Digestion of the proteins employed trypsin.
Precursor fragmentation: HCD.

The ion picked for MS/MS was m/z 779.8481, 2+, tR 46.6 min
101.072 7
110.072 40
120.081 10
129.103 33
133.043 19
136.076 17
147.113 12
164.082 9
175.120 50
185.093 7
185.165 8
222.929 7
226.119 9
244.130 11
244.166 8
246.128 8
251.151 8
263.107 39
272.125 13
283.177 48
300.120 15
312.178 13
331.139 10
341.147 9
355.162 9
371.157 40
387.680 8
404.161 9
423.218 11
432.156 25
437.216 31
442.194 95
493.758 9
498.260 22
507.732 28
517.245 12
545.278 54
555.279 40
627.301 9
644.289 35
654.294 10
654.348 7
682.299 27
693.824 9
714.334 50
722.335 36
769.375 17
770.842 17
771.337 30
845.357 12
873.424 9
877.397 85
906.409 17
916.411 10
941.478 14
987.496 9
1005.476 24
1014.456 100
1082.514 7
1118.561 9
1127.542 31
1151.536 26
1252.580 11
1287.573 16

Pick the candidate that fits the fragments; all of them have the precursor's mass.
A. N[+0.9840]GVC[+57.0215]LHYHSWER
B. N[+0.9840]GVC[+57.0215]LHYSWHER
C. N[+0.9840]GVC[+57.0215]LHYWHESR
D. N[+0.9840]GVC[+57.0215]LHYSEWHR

Selected: D, N[+0.9840]GVC[+57.0215]LHYSEWHR. Ion types: b and y; matched: 14 for A, 15 for B, 14 for C and 17 for D.

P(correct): 99%
Ions assigned:
* 1014.456 = y7
* 877.397 = y6
* 175.120 = y1
* 714.334 = y5
* 110.072 = imm H
* 722.335 = y11^2+
* 644.289 = y9^2+
* 1127.542 = y8
* 771.337 = p-NH3^2+
* 507.732 = y7^2+
* 682.299 = b6
* 432.156 = b4
* 498.260 = y3
* 133.043 = imm C(cam)
* 770.842 = p-H2O^2+
* 136.076 = imm Y
* 1287.573 = y9
* 272.125 = b3
* 312.178 = y2
* 845.357 = b7
* 244.130 = a3
* 404.161 = a4
* 693.824 = y10^2+
* 627.301 = y4
* 251.151 = internal-LH